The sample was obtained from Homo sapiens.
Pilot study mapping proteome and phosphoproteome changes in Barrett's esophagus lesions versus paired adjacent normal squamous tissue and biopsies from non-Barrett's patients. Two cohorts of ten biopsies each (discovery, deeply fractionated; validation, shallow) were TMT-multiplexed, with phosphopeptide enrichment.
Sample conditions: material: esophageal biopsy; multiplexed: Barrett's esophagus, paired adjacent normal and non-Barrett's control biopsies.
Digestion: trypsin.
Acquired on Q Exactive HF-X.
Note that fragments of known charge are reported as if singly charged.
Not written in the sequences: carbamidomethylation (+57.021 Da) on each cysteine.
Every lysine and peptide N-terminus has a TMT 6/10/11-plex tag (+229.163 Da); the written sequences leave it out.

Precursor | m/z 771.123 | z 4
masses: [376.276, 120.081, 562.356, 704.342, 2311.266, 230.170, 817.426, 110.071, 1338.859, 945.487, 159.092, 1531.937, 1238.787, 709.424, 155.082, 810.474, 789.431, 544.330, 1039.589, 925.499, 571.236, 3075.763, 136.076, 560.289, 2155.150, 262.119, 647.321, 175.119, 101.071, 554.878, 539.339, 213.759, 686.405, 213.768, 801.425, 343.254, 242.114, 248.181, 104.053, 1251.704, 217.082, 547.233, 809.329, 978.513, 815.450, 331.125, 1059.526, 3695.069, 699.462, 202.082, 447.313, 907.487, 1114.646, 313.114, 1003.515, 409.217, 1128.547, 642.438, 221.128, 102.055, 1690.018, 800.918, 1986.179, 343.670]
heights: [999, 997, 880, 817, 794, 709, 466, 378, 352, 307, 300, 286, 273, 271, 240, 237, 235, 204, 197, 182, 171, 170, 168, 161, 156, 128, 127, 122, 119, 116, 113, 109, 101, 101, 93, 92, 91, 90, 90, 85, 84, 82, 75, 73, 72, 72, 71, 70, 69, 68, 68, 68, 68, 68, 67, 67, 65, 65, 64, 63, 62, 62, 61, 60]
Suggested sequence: GSGESGIQNSETSPGMFNFDTFWK (0.90)
Calculated monoisotopic mass: 3080.4591 Da
Cleavages seen: 11 of 23
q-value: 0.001
Order taken from the database: G1-E4, S10-F19
Labelled peaks:
| m/z | ion |
|---|---|
| 376.276 | y1 |
| 562.356 | y2 |
| 709.424 | y3 |
| 810.474 | y4 |
| 925.499 | y5 |
| 560.289 | b4 |
| 647.321 | b5 |
| 704.342 | b6 |
| 817.426 | b7 |
| 945.487 | b8 |
| 1059.526 | b9 |
| 907.487 | y5-18 |
| 1128.547 | b10-18 |
| 789.431 | a7 |
| 155.082 | internal-PG |
| 202.082 | internal-NS |
| 217.082 | internal-ES |
| 242.114 | internal-SPG |
| 262.119 | internal-FN |
| 313.114 | internal-NSE-18 |
| 331.125 | internal-NSE |
| 547.233 | internal-PGMFN |
| 101.071 | immonium Q |
| 102.055 | immonium E |
| 104.053 | immonium M |
| 120.081 | immonium F |
| 159.092 | immonium W |
| 230.170 | tag ion |